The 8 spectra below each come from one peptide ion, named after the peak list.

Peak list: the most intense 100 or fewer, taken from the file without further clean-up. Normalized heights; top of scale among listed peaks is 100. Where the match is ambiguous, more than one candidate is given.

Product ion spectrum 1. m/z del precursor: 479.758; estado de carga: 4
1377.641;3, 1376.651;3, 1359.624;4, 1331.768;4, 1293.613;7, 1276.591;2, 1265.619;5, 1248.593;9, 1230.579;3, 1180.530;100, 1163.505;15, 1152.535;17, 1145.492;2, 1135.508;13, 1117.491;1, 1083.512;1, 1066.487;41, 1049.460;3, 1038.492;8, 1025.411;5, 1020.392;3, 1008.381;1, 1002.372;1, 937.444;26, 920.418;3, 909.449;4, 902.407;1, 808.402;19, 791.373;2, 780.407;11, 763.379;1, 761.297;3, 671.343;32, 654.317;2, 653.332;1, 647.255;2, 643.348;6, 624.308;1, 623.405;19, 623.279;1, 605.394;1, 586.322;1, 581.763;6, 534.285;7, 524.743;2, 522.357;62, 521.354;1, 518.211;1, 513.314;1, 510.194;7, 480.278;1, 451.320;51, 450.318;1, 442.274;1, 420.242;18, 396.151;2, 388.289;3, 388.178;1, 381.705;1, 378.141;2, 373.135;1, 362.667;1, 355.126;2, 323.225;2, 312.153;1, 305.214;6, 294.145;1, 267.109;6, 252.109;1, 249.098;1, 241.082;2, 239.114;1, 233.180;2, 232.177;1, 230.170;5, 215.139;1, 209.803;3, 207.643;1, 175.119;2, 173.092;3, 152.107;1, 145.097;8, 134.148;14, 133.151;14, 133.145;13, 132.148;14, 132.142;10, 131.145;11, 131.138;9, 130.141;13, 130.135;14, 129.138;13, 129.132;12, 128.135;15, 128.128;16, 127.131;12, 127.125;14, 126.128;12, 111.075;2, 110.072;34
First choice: (tmtpro)-N(deam)NHHEENITAK(tmtpro), 0.90; or (tmtpro)-NN(deam)HHEENITAK(tmtpro), 0.05
Modified residues: a TMTpro tag on the N-terminus, deamidation on N1 and a TMTpro tag on K11; Chemical formula: C69[13C]14H132N20[15N]4O27; Explained intensity: 89%; Order not shown by the fragments: none
Peaks accounted for for the first candidate:
| m/z | ion |
|---|---|
| 110.072 | H immonium |
| 111.075 | H immonium isotope |
| 126.128 | reporter |
| 127.125 | reporter |
| 127.131 | reporter |
| 128.128 | reporter |
| 128.135 | reporter |
| 129.132 | reporter |
| 129.138 | reporter |
| 130.135 | reporter |
| 130.141 | reporter |
| 131.138 | reporter |
| 131.145 | reporter |
| 132.142 | reporter |
| 132.148 | reporter |
| 133.145 | reporter |
| 133.151 | reporter |
| 134.148 | reporter |
| 145.097 | internal-TA-CO |
| 173.092 | internal-TA |
| 215.139 | internal-IT |
| 239.114 | internal-HE-CO |
| 249.098 | internal-HE-H2O |
| 252.109 | internal-NH |
| 267.109 | internal-HE |
| 305.214 | cleaved tag |
| 355.126 | internal-EEN-H2O |
| 373.135 | internal-EEN |
| 378.141 | internal-HEE-H2O |
| 396.151 | internal-HEE |
| 420.242 | b(1) |
| 451.320 | y(1) |
| 510.194 | internal-HEEN |
| 518.211 | internal-NHHE |
| 522.357 | y(2) |
| 524.743 | b(6)-H2O^2+ |
| 534.285 | b(2) |
| 581.763 | b(7)-H2O^2+ |
| 605.394 | y(3)-H2O |
| 623.405 | y(3) |
| 643.348 | a(3) |
| 653.332 | b(3)-H2O |
| 654.317 | b(3)-NH3 |
| 671.343 | b(3) |
| 780.407 | a(4) |
| 791.373 | b(4)-NH3 |
| 808.402 | b(4) |
| 909.449 | a(5) |
| 920.418 | b(5)-NH3 |
| 937.444 | b(5) |
| 1038.492 | a(6) |
| 1049.460 | b(6)-NH3 |
| 1066.487 | b(6) |
| 1152.535 | a(7) |
| 1163.505 | b(7)-NH3 |
| 1180.530 | b(7) |
| 1265.619 | a(8) |
| 1276.591 | b(8)-NH3 |
| 1293.613 | b(8) |
| 1376.651 | b(9)-H2O |

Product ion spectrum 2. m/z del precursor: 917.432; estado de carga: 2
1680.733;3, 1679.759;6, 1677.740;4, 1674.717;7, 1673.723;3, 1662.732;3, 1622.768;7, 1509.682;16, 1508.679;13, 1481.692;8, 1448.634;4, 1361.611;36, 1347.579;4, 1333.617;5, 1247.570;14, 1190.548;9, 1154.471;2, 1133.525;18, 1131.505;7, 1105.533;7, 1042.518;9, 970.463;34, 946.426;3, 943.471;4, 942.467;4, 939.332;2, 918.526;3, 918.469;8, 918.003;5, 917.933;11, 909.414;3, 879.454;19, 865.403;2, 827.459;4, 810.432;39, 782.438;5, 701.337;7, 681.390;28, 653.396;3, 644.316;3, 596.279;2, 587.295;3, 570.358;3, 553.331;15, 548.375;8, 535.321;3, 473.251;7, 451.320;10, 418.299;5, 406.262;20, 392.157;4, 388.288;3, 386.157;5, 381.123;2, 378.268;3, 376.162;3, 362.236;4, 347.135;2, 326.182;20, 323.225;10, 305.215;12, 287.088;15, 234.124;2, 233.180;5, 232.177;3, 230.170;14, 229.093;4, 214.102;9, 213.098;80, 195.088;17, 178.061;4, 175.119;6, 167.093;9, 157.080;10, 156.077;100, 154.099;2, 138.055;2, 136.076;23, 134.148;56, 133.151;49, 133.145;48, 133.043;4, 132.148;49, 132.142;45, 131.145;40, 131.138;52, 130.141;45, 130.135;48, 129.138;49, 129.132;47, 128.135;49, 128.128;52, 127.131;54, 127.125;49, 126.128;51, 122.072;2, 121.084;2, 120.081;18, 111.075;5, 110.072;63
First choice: (tmtpro)-TFQEC(cam)YGGNFLGH, 0.99
Modified residues: a TMTpro tag on the N-terminus and carbamidomethylation on C5; Chemical formula: C76[13C]7H117N19[15N]2O24S; Explained intensity: 85%; Order not shown by the fragments: none
Peaks accounted for:
| m/z | ion |
|---|---|
| 110.072 | H immonium |
| 111.075 | H immonium isotope |
| 120.081 | F immonium |
| 121.084 | F immonium isotope |
| 126.128 | reporter |
| 127.125 | reporter |
| 127.131 | reporter |
| 128.128 | reporter |
| 128.135 | reporter |
| 129.132 | reporter |
| 129.138 | reporter |
| 130.135 | reporter |
| 130.141 | reporter |
| 131.138 | reporter |
| 131.145 | reporter |
| 132.142 | reporter |
| 132.148 | reporter |
| 133.043 | C(cam) immonium |
| 133.145 | reporter |
| 133.151 | reporter |
| 134.148 | reporter |
| 136.076 | Y immonium |
| 156.077 | y(1) |
| 157.080 | y(1) isotope |
| 195.088 | y(2)-H2O |
| 213.098 | y(2) |
| 214.102 | y(2) isotope |
| 229.093 | internal-GGN |
| 305.215 | cleaved tag |
| 326.182 | y(3) |
| 376.162 | internal-GGNF |
| 378.268 | a(1) |
| 381.123 | internal-C(cam)YG |
| 392.157 | internal-YGGN |
| 406.262 | b(1) |
| 473.251 | y(4) |
| 535.321 | b(2)-H2O |
| 553.331 | b(2) |
| 587.295 | y(5) |
| 644.316 | y(6) |
| 653.396 | a(3) |
| 681.390 | b(3) |
| 701.337 | y(7) |
| 782.438 | a(4) |
| 810.432 | b(4) |
| 942.467 | a(5) |
| 970.463 | b(5) |
| 1105.533 | a(6) |
| 1133.525 | b(6) |
| 1190.548 | b(7) |
| 1247.570 | b(8) |
| 1333.617 | a(9) |
| 1361.611 | b(9) |
| 1508.679 | b(10) |
| 1509.682 | b(10) isotope |

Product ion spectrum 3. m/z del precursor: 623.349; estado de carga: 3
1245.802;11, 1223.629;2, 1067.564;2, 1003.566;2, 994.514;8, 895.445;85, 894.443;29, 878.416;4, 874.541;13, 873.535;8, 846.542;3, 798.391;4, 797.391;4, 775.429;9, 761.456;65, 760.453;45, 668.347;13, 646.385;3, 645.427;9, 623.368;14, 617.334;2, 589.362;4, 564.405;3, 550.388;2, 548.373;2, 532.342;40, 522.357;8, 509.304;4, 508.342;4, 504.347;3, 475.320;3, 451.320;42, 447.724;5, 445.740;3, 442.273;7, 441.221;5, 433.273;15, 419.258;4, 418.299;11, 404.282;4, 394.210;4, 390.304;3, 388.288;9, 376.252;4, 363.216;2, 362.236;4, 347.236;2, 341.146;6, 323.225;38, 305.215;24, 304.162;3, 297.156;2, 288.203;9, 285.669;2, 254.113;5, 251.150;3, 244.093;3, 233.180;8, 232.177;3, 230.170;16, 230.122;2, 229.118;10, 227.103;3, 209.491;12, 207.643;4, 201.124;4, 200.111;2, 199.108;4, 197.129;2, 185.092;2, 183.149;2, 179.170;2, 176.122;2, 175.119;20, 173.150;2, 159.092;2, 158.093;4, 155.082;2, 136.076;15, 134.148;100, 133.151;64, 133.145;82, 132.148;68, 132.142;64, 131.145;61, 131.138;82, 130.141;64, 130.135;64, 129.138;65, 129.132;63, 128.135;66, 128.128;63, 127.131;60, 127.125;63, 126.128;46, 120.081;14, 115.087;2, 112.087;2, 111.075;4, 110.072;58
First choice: (tmtpro)-GAVLDIVPENIHER with an M+2 precursor, 0.90
Modified residues: a TMTpro tag on the N-terminus; Chemical formula: C76[13C]7H137N21[15N]2O25; Explained intensity: 81%; Order not shown by the fragments: N10-I11
Peaks accounted for:
| m/z | ion |
|---|---|
| 110.072 | H immonium |
| 111.075 | H immonium isotope |
| 112.087 | R-NH3 immonium |
| 126.128 | reporter |
| 127.125 | reporter |
| 127.131 | reporter |
| 128.128 | reporter |
| 128.135 | reporter |
| 129.132 | reporter |
| 129.138 | reporter |
| 130.135 | reporter |
| 130.141 | reporter |
| 131.138 | reporter |
| 131.145 | reporter |
| 132.142 | reporter |
| 132.148 | reporter |
| 133.145 | reporter |
| 133.151 | reporter |
| 134.148 | reporter |
| 158.093 | y(1)-NH3 |
| 175.119 | y(1) |
| 176.122 | y(1) isotope |
| 304.162 | y(2) |
| 305.215 | cleaved tag |
| 341.146 | internal-PEN |
| 362.236 | b(1) |
| 433.273 | b(2) |
| 441.221 | y(3) |
| 447.724 | y(7)^2+ |
| 504.347 | a(3) |
| 532.342 | b(3) |
| 645.427 | b(4) |
| 668.347 | y(5) |
| 760.453 | b(5) |
| 761.456 | b(5) isotope |
| 797.391 | y(6) |
| 798.391 | y(6) isotope |
| 873.535 | b(6) |
| 874.541 | b(6) isotope |
| 894.443 | y(7) |
| 895.445 | y(7) isotope |

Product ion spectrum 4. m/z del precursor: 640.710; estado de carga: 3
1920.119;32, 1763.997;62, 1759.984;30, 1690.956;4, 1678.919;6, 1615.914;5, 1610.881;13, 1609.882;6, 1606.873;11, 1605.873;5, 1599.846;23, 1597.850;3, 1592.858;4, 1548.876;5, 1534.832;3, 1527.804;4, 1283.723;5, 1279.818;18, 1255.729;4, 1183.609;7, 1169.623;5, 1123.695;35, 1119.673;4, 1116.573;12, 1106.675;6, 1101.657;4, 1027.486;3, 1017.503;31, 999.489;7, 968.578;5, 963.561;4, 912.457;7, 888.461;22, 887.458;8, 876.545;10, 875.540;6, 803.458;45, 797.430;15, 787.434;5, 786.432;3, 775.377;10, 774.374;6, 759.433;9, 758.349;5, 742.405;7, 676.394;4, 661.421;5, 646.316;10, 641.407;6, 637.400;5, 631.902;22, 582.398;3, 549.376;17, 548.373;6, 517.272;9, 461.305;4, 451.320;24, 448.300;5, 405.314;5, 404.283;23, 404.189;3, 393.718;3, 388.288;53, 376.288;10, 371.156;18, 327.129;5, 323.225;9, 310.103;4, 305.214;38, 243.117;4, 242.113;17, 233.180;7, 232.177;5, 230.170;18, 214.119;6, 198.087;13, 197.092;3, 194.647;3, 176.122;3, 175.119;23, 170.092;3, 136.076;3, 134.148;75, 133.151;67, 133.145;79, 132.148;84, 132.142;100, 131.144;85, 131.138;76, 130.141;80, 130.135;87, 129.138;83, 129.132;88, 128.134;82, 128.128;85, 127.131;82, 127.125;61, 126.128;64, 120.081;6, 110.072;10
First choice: (tmtpro)-K(tmtpro)GTIDC(cam)WK(tmtpro), 0.85; or none of these, 0.15
Modified residues: a TMTpro tag on the N-terminus, a TMTpro tag on K1, carbamidomethylation on C6 and a TMTpro tag on K8; Chemical formula: C68[13C]21H145N15[15N]6O22S; Explained intensity: 66%; Order not shown by the fragments: G2-T3
Peaks accounted for:
| m/z | ion |
|---|---|
| 126.128 | reporter |
| 127.125 | reporter |
| 127.131 | reporter |
| 128.128 | reporter |
| 128.134 | reporter |
| 129.132 | reporter |
| 129.138 | reporter |
| 130.135 | reporter |
| 130.141 | reporter |
| 131.138 | reporter |
| 131.144 | reporter |
| 132.142 | reporter |
| 132.148 | reporter |
| 133.145 | reporter |
| 133.151 | reporter |
| 134.148 | reporter |
| 305.214 | cleaved tag |
| 448.300 | b(3)^2+ |
| 451.320 | y(1) |
| 637.400 | y(2) |
| 797.430 | y(3) |
| 912.457 | y(4) |
| 1106.675 | b(5)-NH3 |
| 1123.695 | b(5) |
| 1183.609 | y(7) |
| 1255.729 | a(6) |
| 1283.723 | b(6) |
| 1920.119 | prec |

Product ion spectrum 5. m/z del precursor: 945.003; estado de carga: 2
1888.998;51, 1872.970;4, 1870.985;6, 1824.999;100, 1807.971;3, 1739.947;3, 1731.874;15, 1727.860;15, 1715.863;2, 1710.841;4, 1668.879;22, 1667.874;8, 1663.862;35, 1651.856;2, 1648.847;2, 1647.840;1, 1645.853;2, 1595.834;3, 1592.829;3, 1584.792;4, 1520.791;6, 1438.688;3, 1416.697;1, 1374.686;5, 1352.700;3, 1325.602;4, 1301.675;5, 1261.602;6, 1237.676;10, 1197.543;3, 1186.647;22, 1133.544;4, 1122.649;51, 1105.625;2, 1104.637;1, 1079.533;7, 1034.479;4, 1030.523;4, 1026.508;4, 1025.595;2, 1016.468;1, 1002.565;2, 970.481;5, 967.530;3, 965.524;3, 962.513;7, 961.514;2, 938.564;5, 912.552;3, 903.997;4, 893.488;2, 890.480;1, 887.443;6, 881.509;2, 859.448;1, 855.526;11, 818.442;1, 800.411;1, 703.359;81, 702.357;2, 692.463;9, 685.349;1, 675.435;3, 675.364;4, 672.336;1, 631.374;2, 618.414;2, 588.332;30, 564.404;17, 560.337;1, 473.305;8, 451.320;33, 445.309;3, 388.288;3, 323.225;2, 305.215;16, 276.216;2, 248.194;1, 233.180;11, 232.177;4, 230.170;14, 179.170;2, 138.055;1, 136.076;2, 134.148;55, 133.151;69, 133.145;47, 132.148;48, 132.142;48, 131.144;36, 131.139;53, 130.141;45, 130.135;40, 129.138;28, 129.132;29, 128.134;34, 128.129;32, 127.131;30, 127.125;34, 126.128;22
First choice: (tmtpro)-PADDPSM(ox)YQLK(tmtpro), 0.99
Modified residues: a TMTpro tag on the N-terminus, oxidation on M7 and a TMTpro tag on K11; Chemical formula: C71[13C]14H135N15[15N]4O26S; Explained intensity: 76%; Order not shown by the fragments: P1-A2
Peaks accounted for:
| m/z | ion |
|---|---|
| 126.128 | reporter |
| 127.125 | reporter |
| 127.131 | reporter |
| 128.129 | reporter |
| 128.134 | reporter |
| 129.132 | reporter |
| 129.138 | reporter |
| 130.135 | reporter |
| 130.141 | reporter |
| 131.139 | reporter |
| 131.144 | reporter |
| 132.142 | reporter |
| 132.148 | reporter |
| 133.145 | reporter |
| 133.151 | reporter |
| 134.148 | reporter |
| 136.076 | Y immonium |
| 305.215 | cleaved tag |
| 445.309 | a(2) |
| 451.320 | y(1) |
| 473.305 | b(2) |
| 560.337 | a(3) |
| 564.404 | y(2) |
| 588.332 | b(3) |
| 675.364 | a(4) |
| 675.435 | y(3)-NH3 |
| 685.349 | b(4)-H2O |
| 692.463 | y(3) |
| 703.359 | b(4) |
| 800.411 | b(5) |
| 855.526 | y(4) |
| 859.448 | a(6) |
| 887.443 | b(6) |
| 938.564 | y(5)-CH4SO |
| 970.481 | b(7)-CH4SO |
| 1002.565 | y(5) |
| 1016.468 | b(7)-H2O |
| 1025.595 | y(6)-CH4SO |
| 1034.479 | b(7) |
| 1122.649 | y(7)-CH4SO |
| 1133.544 | b(8)-CH4SO |
| 1186.647 | y(7) |
| 1197.543 | b(8) |
| 1237.676 | y(8)-CH4SO |
| 1261.602 | b(9)-CH4SO |
| 1301.675 | y(8) |
| 1325.602 | b(9) |
| 1352.700 | y(9)-CH4SO |
| 1374.686 | b(10)-CH4SO |
| 1416.697 | y(9) |
| 1438.688 | b(10) |
| 1888.998 | prec |

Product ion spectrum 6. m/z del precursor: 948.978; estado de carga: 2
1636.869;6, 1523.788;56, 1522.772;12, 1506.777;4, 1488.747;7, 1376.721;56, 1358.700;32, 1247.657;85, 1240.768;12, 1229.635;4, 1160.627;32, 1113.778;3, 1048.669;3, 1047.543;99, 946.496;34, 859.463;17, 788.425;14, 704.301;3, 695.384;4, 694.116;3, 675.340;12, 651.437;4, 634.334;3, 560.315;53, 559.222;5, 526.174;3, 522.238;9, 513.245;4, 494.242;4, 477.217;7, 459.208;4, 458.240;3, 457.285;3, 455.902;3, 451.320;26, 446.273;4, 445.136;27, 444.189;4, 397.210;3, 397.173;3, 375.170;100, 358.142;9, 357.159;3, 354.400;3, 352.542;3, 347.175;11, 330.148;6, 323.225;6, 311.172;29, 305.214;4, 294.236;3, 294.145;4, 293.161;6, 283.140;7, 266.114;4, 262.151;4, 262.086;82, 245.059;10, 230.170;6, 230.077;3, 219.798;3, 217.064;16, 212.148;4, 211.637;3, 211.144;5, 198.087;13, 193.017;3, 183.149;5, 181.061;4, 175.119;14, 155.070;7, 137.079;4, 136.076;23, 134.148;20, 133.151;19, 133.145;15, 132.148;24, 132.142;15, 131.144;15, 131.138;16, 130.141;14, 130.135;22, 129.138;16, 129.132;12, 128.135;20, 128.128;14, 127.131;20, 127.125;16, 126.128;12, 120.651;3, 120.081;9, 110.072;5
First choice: M(ox)NLFQSITSALDNALSR, 0.99
Modified residues: oxidation on M1; Chemical formula: C80H133N23O28S; Explained intensity: 71%; Order not shown by the fragments: M1-N2, A14-L15
Peaks accounted for:
| m/z | ion |
|---|---|
| 120.081 | F immonium |
| 126.128 | reporter |
| 127.125 | reporter |
| 127.131 | reporter |
| 128.128 | reporter |
| 128.135 | reporter |
| 129.132 | reporter |
| 129.138 | reporter |
| 130.135 | reporter |
| 130.141 | reporter |
| 131.138 | reporter |
| 131.144 | reporter |
| 132.142 | reporter |
| 132.148 | reporter |
| 133.145 | reporter |
| 133.151 | reporter |
| 134.148 | reporter |
| 175.119 | y(1) |
| 198.087 | b(2)-CH4SO |
| 230.077 | internal-DN |
| 245.059 | b(2)-NH3 |
| 262.086 | b(2) |
| 262.151 | y(2) |
| 311.172 | b(3)-CH4SO |
| 347.175 | a(3) |
| 357.159 | b(3)-H2O |
| 358.142 | b(3)-NH3 |
| 375.170 | b(3) |
| 446.273 | y(4) |
| 458.240 | b(4)-CH4SO |
| 494.242 | a(4) |
| 522.238 | b(4) |
| 560.315 | y(5) |
| 675.340 | y(6) |
| 788.425 | y(7) |
| 859.463 | y(8) |
| 946.496 | y(9) |
| 1047.543 | y(10) |
| 1160.627 | y(11) |
| 1247.657 | y(12) |
| 1358.700 | y(13)-NH3 |
| 1522.772 | y(14) |

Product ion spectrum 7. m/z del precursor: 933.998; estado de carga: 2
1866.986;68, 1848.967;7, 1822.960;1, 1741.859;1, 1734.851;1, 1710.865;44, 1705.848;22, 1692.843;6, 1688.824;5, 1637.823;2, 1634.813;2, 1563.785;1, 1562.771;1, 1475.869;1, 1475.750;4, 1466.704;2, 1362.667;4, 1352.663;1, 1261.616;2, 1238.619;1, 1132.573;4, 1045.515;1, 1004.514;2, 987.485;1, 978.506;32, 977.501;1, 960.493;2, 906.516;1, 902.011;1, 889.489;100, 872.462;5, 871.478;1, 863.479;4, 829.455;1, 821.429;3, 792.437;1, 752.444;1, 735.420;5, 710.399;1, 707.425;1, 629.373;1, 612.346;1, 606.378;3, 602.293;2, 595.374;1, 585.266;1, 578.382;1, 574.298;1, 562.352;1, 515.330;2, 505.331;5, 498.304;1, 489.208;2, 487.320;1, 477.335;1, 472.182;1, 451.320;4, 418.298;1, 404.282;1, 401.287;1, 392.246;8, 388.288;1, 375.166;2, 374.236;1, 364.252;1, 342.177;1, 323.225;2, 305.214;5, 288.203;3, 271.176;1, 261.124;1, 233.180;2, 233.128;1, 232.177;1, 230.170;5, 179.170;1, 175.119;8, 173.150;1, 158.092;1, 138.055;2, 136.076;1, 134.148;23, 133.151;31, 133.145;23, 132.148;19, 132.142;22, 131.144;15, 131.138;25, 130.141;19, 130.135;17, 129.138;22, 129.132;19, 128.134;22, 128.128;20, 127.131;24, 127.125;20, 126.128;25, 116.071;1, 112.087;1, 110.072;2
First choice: (tmtpro)-SLTEQDPYNNIIR, 0.99
Modified residues: a TMTpro tag on the N-terminus; Chemical formula: C75[13C]7H132N20[15N]2O27; Explained intensity: 83%; Order not shown by the fragments: none
Peaks accounted for:
| m/z | ion |
|---|---|
| 112.087 | R-NH3 immonium |
| 126.128 | reporter |
| 127.125 | reporter |
| 127.131 | reporter |
| 128.128 | reporter |
| 128.134 | reporter |
| 129.132 | reporter |
| 129.138 | reporter |
| 130.135 | reporter |
| 130.141 | reporter |
| 131.138 | reporter |
| 131.144 | reporter |
| 132.142 | reporter |
| 132.148 | reporter |
| 133.145 | reporter |
| 133.151 | reporter |
| 134.148 | reporter |
| 136.076 | Y immonium |
| 158.092 | y(1)-NH3 |
| 175.119 | y(1) |
| 233.128 | internal-PY-CO |
| 261.124 | internal-PY |
| 271.176 | y(2)-NH3 |
| 288.203 | y(2) |
| 305.214 | cleaved tag |
| 342.177 | internal-NNI |
| 364.252 | a(1) |
| 375.166 | internal-PYN |
| 392.246 | b(1) |
| 401.287 | y(3) |
| 477.335 | a(2) |
| 487.320 | b(2)-H2O |
| 489.208 | internal-PYNN |
| 498.304 | y(4)-NH3 |
| 505.331 | b(2) |
| 515.330 | y(4) |
| 578.382 | a(3) |
| 602.293 | internal-PYNNI |
| 606.378 | b(3) |
| 612.346 | y(5)-NH3 |
| 629.373 | y(5) |
| 707.425 | a(4) |
| 735.420 | b(4) |
| 792.437 | y(6) |
| 863.479 | b(5) |
| 872.462 | y(7)-NH3 |
| 889.489 | y(7) |
| 960.493 | b(6)-H2O |
| 978.506 | b(6) |
| 987.485 | y(8)-NH3 |
| 1004.514 | y(8) |
| 1132.573 | y(9) |
| 1238.619 | b(8) |
| 1261.616 | y(10) |
| 1352.663 | b(9) |
| 1362.667 | y(11) |
| 1466.704 | b(10) |
| 1475.750 | y(12) |
| 1562.771 | b(11)-NH3 |
| 1563.785 | b(11)-NH3 isotope |
| 1866.986 | prec |

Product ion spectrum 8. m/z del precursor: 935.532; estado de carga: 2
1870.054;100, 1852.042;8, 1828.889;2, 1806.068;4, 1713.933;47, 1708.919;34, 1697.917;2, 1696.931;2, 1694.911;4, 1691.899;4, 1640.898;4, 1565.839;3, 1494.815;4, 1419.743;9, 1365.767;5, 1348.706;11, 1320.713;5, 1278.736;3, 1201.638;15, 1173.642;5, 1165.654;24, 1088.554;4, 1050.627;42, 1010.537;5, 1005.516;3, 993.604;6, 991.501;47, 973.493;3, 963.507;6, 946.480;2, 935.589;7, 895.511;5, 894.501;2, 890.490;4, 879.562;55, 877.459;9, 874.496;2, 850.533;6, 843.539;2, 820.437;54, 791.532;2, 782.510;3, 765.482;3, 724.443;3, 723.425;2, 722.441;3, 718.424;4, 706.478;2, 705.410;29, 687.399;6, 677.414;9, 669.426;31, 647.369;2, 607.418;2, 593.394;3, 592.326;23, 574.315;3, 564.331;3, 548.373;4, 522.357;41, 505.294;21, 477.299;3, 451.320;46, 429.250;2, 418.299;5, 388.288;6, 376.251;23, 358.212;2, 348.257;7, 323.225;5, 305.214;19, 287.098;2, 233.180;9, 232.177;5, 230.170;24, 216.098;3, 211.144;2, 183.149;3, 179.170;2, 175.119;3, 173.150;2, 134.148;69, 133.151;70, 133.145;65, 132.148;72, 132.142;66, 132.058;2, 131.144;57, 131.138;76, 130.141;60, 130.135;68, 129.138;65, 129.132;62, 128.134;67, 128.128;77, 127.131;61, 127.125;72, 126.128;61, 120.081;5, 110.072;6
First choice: (tmtpro)-AESLN(deam)GNPLFAK(tmtpro), 0.99
Modified residues: a TMTpro tag on the N-terminus, deamidation on N5 and a TMTpro tag on K12; Chemical formula: C72[13C]14H138N16[15N]4O25; Explained intensity: 88%; Order not shown by the fragments: none
Peaks accounted for:
| m/z | ion |
|---|---|
| 120.081 | F immonium |
| 126.128 | reporter |
| 127.125 | reporter |
| 127.131 | reporter |
| 128.128 | reporter |
| 128.134 | reporter |
| 129.132 | reporter |
| 129.138 | reporter |
| 130.135 | reporter |
| 130.141 | reporter |
| 131.138 | reporter |
| 131.144 | reporter |
| 132.142 | reporter |
| 132.148 | reporter |
| 133.145 | reporter |
| 133.151 | reporter |
| 134.148 | reporter |
| 183.149 | internal-PL-CO |
| 211.144 | internal-PL |
| 287.098 | internal-N(deam)GN |
| 305.214 | cleaved tag |
| 348.257 | a(1) |
| 358.212 | internal-PLF |
| 376.251 | b(1) |
| 429.250 | internal-PLFA |
| 451.320 | y(1) |
| 477.299 | a(2) |
| 505.294 | b(2) |
| 522.357 | y(2) |
| 564.331 | a(3) |
| 574.315 | b(3)-H2O |
| 592.326 | b(3) |
| 669.426 | y(3) |
| 677.414 | a(4) |
| 687.399 | b(4)-H2O |
| 705.410 | b(4) |
| 765.482 | y(4)-NH3 |
| 782.510 | y(4) |
| 820.437 | b(5) |
| 877.459 | b(6) |
| 879.562 | y(5) |
| 963.507 | a(7) |
| 973.493 | b(7)-H2O |
| 991.501 | b(7) |
| 993.604 | y(6) |
| 1050.627 | y(7) |
| 1088.554 | b(8) |
| 1165.654 | y(8) |
| 1173.642 | a(9) |
| 1201.638 | b(9) |
| 1278.736 | y(9) |
| 1320.713 | a(10) |
| 1348.706 | b(10) |
| 1365.767 | y(10) |
| 1419.743 | b(11) |
| 1494.815 | y(11) |
| 1870.054 | prec |

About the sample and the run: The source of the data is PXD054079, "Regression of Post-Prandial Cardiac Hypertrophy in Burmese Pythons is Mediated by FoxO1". The sample comes from Python bivittatus. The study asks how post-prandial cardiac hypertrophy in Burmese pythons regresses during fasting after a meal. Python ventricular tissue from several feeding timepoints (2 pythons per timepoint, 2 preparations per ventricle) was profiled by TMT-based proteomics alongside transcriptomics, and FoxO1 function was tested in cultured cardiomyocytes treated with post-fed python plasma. The digesting enzyme was trypsin. Spectra from Q Exactive HF-X. Processing: isotope clusters collapsed and converted to charge 1; other peaks left as measured.